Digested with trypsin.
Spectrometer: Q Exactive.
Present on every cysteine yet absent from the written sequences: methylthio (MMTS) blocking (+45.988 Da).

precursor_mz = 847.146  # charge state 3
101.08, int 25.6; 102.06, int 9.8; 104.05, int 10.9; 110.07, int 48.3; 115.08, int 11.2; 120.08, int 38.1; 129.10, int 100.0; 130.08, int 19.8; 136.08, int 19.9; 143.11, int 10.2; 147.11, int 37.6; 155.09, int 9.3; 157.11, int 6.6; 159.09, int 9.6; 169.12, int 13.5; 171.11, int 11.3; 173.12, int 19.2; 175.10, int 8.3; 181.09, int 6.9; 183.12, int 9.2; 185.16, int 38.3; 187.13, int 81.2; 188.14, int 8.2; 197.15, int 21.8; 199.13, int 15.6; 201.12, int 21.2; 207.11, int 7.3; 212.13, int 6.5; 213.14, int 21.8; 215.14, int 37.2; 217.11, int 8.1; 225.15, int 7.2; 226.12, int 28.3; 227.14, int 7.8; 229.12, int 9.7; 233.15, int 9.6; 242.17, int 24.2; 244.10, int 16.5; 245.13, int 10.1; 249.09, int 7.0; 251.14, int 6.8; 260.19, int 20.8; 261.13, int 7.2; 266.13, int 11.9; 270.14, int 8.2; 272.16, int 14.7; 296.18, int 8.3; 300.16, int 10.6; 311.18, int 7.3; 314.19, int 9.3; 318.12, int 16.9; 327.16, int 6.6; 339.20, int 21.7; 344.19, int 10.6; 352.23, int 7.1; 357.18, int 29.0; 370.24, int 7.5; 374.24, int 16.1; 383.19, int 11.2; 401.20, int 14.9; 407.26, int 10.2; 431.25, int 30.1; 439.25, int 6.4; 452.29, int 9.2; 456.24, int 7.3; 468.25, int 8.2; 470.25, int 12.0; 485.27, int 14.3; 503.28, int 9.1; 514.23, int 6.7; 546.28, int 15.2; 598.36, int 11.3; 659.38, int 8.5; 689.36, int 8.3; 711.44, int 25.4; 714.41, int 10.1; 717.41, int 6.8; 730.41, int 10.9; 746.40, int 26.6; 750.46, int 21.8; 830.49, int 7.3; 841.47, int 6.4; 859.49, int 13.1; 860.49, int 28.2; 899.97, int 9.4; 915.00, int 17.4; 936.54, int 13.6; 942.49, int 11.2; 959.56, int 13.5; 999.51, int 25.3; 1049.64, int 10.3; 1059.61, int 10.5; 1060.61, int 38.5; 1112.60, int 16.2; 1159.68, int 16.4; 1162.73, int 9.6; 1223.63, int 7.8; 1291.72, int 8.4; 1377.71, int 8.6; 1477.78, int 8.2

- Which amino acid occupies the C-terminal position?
  Lysine [K].

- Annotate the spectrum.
  y1 +K: 147.11
y2 +L: 260.19
y3 +N: 374.24
y4 +E: 503.28
y6 +NL: 730.41
y8 +PD: 942.49
y9 +G: 999.51
y10 +L: 1112.60
y12 +HQ: 1377.71
y12++: 689.36
y16++: 915.00
b3 +KLQ: 370.24
b4 +D: 485.27
b5 +I: 598.36
b6 +L: 711.44
b8 +PQ: 936.54
b9 +I: 1049.64
b10 +I: 1162.73
y1-H2O: 129.10
y11-NH3: 1223.63
b3-H2O: 352.23
b4-NH3: 468.25
precursor-NH3+++: 841.47
internal-LGPD: 383.19
internal-DILP: 439.25
internal-ILPQ: 452.29
internal-PQIIHQ: 717.41
imm(H): 110.07

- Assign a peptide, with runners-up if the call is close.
  KLQDILPQIIHQLGPDNLENLK [near certain]